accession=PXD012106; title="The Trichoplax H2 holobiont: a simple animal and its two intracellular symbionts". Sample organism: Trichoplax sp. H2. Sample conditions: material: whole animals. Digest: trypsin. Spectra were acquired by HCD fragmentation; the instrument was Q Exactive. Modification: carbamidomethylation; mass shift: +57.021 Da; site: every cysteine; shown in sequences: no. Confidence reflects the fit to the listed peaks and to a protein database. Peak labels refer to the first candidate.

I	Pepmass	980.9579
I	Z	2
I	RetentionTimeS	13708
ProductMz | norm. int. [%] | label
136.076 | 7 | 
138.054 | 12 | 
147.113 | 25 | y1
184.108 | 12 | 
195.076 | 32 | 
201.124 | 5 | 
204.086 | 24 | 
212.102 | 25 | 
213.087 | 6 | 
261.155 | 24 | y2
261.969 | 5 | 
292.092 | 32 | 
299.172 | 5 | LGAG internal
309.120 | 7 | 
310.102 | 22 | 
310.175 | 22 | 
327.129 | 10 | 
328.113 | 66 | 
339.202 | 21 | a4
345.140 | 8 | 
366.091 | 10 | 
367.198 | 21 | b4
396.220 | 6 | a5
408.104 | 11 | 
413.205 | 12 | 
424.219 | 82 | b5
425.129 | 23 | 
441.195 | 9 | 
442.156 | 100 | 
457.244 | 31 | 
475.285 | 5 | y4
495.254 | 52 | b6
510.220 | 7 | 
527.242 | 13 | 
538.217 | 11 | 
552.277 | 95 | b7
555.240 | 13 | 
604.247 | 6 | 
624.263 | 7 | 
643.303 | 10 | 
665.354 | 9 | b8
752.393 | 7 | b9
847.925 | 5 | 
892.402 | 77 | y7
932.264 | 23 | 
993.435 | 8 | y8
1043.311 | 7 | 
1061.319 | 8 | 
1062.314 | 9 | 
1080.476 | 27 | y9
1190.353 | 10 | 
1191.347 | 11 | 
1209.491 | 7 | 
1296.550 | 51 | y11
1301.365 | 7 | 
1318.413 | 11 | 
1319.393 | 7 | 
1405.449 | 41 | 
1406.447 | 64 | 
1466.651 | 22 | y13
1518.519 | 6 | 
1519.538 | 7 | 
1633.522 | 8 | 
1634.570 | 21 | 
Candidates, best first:
1) [Gln->pyro-Glu]-QAALGAGLSESTPCCTINK: near certain, 99%
Modifications: cyclisation to pyroglutamate on the N-terminus
Formula: C80H133N23O30S2
Precursor mass error: -0.9 ppm
Share of listed intensity explained: 40%
Bond coverage: 12 of 18
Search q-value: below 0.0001
Precursor neutral mass: 1959.901 Da